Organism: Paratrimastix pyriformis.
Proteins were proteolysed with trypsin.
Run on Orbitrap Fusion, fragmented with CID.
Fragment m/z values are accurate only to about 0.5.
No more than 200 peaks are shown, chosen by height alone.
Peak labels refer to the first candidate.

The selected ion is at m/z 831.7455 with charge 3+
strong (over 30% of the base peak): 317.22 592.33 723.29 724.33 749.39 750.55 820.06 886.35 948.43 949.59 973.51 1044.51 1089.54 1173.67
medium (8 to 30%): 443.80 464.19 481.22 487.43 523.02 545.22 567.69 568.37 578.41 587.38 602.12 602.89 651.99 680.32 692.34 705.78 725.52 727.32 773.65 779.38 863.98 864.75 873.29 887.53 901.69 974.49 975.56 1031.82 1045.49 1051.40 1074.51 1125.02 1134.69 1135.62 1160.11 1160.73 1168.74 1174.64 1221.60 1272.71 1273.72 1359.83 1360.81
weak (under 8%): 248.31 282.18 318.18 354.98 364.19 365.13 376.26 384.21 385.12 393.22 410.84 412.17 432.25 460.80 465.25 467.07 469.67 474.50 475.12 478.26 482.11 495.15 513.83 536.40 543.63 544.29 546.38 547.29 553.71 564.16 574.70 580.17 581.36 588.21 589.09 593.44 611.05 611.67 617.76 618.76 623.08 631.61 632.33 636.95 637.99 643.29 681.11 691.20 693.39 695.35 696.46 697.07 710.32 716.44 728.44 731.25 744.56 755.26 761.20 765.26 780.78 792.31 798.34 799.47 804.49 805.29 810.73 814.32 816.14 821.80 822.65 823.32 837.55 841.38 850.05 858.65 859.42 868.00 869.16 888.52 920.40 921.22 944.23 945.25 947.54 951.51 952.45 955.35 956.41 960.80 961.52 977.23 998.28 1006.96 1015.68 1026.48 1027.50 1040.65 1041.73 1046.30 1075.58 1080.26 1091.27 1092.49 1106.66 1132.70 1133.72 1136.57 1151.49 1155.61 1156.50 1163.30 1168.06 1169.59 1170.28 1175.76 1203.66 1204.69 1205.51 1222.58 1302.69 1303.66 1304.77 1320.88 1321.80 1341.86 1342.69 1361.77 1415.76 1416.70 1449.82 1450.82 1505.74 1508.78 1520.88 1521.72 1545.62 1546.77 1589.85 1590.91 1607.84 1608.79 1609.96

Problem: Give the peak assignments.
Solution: 317.22 is y3; 432.25 is y4; 545.22 is y5; 692.34 is y6; 749.39 is y7; 886.35 is y8; 443.80 is y8++; 973.51 is y9; 487.43 is y9++; 1044.51 is y10; 523.02 is y10++; 1173.67 is y11; 587.38 is y11++; 1272.71 is y12; 1359.83 is y13; 680.32 is y13++; 773.65 is y14++; 1051.40 is y19++; 393.22 is b1; 464.19 is b2; 592.33 is b3; 723.29 is b4; 948.43 is b6; 1134.69 is b7; 1221.60 is b8; 1449.82 is b10; 1520.88 is b11; 1607.84 is b12; 873.29 is b13++; 901.69 is b14++; 1031.82 is b16++; 1125.02 is b18++; 1160.11 is b19++; 578.41 is y11-H2O++; 863.98 is b13-H2O++; 465.25 is b2 M+1; 546.38 is y5 M+1; 593.44 is b3 M+1; 693.39 is y6 M+1; 724.33 is b4 M+1; 750.55 is y7 M+1; 887.53 is y8 M+1; 949.59 is b6 M+1; 974.49 is y9 M+1; 1045.49 is y10 M+1; 1135.62 is b7 M+1; 1174.64 is y11 M+1; 1222.58 is b8 M+1; 1273.72 is y12 M+1; 1360.81 is y13 M+1; 1521.72 is b11 M+1; 1608.79 is b12 M+1

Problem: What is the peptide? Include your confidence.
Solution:
- (tmt)-YAQMPQWSVEASHGFLDAAR [firm, 99%]

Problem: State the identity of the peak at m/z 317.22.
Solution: The ion y3 gives the peak at m/z 317.22; it corresponds to the last 3 residues (AAR), charge 1+.

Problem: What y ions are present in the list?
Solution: y3, y4, y5, y6, y7, y8, y9, y10, y11, y12, y13, y14 and y19.